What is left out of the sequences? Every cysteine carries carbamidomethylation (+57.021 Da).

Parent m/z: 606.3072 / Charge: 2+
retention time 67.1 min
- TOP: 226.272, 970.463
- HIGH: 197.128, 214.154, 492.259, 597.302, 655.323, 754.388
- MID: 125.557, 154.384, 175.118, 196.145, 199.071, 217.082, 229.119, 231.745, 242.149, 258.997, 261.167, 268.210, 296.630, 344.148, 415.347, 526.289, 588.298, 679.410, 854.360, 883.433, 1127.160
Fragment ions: 175.118: y1 +R, 492.259: y4 +SVM, 655.323: y5 +Y, 754.388: y6 +V, 883.433: y7 +E, 970.463: y8 +S, 242.149: b2 +QL, 214.154: a2, 597.302: prec-H2O++, 199.071: int(SE-H2O), 217.082: int(SE), 229.119: int(EV)
ID: QLSEVYSVMR (confidence 99%)
Mods: none
Elemental formula: C52H86N14O17S
Theoretical neutral mass: 1210.6016 Da
Matched intensity: 54%
Bonds covered: 6 of 9
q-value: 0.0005
Precursor neutral mass: 1210.600 Da
Order not shown by the fragments: Q1-L2, S7-M9

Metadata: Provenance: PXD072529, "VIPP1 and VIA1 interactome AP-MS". The study covers Synechocystis sp. PCC 6803 and Chlamydomonas reinhardtii. Conditions of this sample: extract: co-immunoprecipitation eluate, in-gel trypsin digest. The digesting enzyme was trypsin. Precursor fragmentation: HCD.